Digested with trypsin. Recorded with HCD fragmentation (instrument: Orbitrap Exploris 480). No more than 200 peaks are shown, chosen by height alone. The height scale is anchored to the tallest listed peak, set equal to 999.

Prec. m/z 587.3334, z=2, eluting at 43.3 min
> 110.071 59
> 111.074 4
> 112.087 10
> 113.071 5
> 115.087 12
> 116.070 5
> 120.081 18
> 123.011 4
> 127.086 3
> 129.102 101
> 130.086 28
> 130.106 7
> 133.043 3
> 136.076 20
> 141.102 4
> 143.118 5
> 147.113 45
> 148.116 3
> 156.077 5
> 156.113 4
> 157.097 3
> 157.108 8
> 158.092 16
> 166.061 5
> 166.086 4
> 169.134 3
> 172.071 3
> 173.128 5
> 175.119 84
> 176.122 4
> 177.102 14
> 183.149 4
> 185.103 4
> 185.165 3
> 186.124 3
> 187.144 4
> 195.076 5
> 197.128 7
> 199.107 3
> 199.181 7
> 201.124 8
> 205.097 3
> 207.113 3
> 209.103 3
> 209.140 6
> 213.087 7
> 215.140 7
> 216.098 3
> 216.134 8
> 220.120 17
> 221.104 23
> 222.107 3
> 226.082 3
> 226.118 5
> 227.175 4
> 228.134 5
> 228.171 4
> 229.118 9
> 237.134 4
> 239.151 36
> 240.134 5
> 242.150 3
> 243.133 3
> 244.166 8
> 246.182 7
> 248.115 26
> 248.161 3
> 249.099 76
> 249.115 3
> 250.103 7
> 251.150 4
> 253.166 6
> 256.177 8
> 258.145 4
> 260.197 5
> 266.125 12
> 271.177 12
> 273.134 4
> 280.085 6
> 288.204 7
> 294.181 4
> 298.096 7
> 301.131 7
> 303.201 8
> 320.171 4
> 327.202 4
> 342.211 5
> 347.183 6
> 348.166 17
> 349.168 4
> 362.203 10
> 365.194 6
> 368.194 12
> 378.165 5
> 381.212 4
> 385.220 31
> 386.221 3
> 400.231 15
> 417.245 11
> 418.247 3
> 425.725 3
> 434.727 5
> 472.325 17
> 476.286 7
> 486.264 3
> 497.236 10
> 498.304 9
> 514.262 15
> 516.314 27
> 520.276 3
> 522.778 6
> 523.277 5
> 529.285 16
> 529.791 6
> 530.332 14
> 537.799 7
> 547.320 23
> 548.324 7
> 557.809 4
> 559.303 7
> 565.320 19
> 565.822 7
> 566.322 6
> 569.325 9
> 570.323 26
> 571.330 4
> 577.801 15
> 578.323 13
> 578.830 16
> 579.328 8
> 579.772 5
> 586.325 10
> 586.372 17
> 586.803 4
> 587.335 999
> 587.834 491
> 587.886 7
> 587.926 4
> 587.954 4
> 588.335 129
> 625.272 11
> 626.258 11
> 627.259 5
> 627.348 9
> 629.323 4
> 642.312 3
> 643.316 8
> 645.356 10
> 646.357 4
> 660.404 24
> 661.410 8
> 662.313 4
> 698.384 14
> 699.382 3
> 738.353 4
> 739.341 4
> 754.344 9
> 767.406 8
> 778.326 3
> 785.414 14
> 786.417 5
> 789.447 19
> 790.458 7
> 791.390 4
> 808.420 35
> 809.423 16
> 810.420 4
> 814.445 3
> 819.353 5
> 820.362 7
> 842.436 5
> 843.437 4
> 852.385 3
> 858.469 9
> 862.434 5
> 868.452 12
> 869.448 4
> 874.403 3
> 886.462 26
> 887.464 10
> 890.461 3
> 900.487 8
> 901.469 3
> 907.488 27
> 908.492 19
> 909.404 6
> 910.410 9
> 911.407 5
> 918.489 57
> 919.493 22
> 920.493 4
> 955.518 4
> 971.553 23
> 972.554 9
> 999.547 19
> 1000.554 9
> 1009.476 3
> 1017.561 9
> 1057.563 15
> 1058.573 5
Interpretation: VREEIASTLR, firm
Share of listed intensity explained: 60%; Bond coverage: 9 of 9; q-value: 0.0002; Neutral mass: 1172.652 Da
Matched peaks: 587.34 p++; 587.83 p++ 13C; 175.12 y1; 918.49 y8; 239.15 b2-NH3; 385.22 b3; 886.46 b8; 660.40 y6; 971.55 a9; 547.32 y5; 919.49 y8 13C; 999.55 b9; 789.45 y7; 529.29 y9-NH3++; 578.83 p-H2O++ 13C; 158.09 y1-NH3; 1057.56 y9-NH3; 514.26 b4; 698.38 b6; 785.41 b7; 578.32 p-H2O++; 868.45 b8-H2O; 368.19 b3-NH3; 271.18 y2-NH3; 887.46 b8 13C; 112.09 immonium R-NH3; 497.24 b4-NH3; 858.47 a8; 1000.55 b9 13C; 972.55 a9 13C; 627.35 b5; 256.18 b2; 900.49 y8-H2O; 661.41 y6 13C; 579.33 p-H2O++ 13C2; 767.41 b7-H2O; 157.11 y1-H2O; 537.80 y9++; 476.29 y4; 288.20 y2; 790.46 y7 13C; 548.32 y5 13C; 529.79 y9-NH3++ 13C; 1058.57 y9-NH3 13C; 434.73 b8-H2O++; 786.42 b7 13C; 869.45 b8-H2O 13C; 176.12 y1 13C; 920.49 y8 13C2; 699.38 b6 13C; 486.26 a4; 901.47 y8-NH3; 386.22 b3 13C